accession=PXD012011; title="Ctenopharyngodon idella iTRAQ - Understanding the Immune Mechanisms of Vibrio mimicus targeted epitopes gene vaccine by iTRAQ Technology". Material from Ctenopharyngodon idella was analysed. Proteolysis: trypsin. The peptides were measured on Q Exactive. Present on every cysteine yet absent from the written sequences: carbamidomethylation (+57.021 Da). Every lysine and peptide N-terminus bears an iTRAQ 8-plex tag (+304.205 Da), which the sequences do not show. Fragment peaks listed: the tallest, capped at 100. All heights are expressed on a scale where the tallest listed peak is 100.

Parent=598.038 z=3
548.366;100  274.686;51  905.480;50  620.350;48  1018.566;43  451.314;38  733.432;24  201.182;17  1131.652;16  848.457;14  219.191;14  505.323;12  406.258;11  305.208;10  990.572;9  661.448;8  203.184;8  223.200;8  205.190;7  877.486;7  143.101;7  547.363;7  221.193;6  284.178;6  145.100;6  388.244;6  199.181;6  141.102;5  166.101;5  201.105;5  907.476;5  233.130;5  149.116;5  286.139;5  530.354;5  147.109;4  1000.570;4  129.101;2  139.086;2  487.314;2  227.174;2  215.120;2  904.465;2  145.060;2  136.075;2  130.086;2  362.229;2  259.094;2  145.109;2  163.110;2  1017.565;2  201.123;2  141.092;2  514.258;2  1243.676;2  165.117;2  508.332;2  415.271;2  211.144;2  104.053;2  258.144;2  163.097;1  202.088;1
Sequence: TVDIN(+0.98)GLIIPK
Chance of being right: 99%
Other contenders: none
Molecular formula: C68[13C]14H142N18[15N]2O23
Calculated mass: 1791.0967 Da
Share of listed intensity explained: 72%
Backbone bonds with an ion: 10 of 10
Explained peaks: 199.181 [internal LI-CO], 211.144 [internal IP], 227.174 [internal LI], 274.686 [y2++], 286.139 [internal IN(+0.98)G], 305.208 [cleaved tag], 406.258 [b1], 451.314 [y1], 487.314 [b2-H2O], 505.323 [b2], 530.354 [y2-H2O], 548.366 [y2], 620.350 [b3], 661.448 [y3], 733.432 [b4], 848.457 [b5], 877.486 [a6], 905.480 [b6], 990.572 [a7], 1018.566 [b7], 1131.652 [b8]